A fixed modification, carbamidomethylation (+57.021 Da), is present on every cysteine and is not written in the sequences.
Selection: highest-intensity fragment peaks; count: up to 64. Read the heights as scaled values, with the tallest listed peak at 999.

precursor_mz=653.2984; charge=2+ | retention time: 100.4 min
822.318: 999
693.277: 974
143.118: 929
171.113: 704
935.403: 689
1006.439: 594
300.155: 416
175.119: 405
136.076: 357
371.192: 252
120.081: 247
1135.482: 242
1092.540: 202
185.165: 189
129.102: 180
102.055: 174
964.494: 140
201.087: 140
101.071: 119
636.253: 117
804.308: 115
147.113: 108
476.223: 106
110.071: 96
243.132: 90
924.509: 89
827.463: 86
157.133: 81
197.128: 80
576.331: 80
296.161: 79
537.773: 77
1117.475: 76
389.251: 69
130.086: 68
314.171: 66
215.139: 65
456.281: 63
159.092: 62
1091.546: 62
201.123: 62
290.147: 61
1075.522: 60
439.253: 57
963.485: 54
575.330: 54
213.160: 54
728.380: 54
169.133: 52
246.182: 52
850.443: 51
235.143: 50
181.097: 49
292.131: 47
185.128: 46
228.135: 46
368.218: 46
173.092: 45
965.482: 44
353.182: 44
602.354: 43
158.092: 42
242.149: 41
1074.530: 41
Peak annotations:
175.119 y1
290.147 y2
476.223 y3
636.253 y4
693.277 y5
822.318 y6
935.403 y7
1006.439 y8
1135.482 y9
171.113 b2
300.155 b3
371.192 b4
158.092 y1-NH3
804.308 y6-H2O
1117.475 y9-H2O
353.182 b4-H2O
143.118 a2
157.133 internal-AL-CO
173.092 internal-EA-CO
185.128 internal-AL
201.087 internal-EA
215.139 internal-LE-CO
243.132 internal-LE
296.161 internal-LEA-H2O
314.171 internal-LEA
102.055 immonium E
159.092 immonium W
Proposed peptides:
1. GLEALEGCWDR [secure, 99%]
Molecular formula: C55H84N16O19S | Theoretical neutral mass: 1304.5819 Da | Error: +0.2 ppm | Cleavages seen: 9 of 10 | Taxon: Mus musculus | Order not shown by the fragments: G1-L2

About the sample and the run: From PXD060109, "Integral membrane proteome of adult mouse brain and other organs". Sample from Mus musculus. Recorded for this sample: genotype: wild type; material: forebrain; extract: integral membrane fraction (carbonate-extracted); time: adult. Proteolysis was carried out with trypsin.